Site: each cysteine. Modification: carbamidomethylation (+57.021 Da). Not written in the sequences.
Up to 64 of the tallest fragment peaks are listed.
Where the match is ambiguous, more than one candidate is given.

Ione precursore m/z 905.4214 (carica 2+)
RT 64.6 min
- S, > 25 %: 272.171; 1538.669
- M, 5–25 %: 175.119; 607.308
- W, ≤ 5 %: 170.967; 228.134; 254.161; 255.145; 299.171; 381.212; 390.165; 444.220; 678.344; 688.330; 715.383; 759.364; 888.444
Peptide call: FSTVGGESGSADTARDPR
Probability correct: 0.60
Alternatives: none in contention
Measured neutral mass: 1808.828 Da
Matched peaks: 272.17 = y2, 1538.67 = b16, 175.12 = y1, 444.22 = int DTAR, 255.15 = y2-NH3, 715.38 = y6, 254.16 = y2-H2O

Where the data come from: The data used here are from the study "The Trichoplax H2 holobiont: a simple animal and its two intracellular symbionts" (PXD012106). The biological material was derived from Trichoplax sp. H2. Sample details: material: whole animals. Cleaved with trypsin. Spectra from Q Exactive, fragmentation method HCD.